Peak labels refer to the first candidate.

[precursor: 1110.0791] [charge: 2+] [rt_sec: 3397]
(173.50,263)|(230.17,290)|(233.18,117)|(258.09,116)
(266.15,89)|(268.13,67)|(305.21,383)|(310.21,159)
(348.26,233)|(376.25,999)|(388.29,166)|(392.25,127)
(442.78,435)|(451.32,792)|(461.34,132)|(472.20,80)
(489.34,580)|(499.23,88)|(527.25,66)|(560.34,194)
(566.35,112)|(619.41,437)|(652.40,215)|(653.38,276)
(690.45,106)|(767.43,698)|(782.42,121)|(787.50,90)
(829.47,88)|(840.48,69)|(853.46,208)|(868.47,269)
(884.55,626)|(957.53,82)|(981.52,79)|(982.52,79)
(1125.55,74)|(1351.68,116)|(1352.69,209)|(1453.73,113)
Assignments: 376.25 (b1), 451.32 (y1), 767.43 (b4), 489.34 (b2), 305.21 (whole tag), 653.38 (y3), 868.47 (b5), 348.26 (a1), 652.40 (b3), 853.46 (y5), 461.34 (a2), 782.42 (y4), 1351.68 (y9), 258.09 (int PC(cam)), 566.35 (y2), 499.23 (int PC(cam)IQ), 982.52 (y6 13C), 981.52 (y6), 1125.55 (b7), 840.48 (a5)
Best hit: (tmtpro)-AIYDTPC(cam)IQAESDK(tmtpro) - 99%
Cleavages seen: 12 of 13
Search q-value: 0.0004
Precursor neutral mass: 2218.144 Da
Residues the ladder does not order: P6-C7

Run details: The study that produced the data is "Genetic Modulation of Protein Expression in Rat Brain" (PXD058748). Origin (species): Rattus norvegicus. Peptides were produced with trypsin as the protease. Run on Orbitrap Fusion, fragmented with HCD.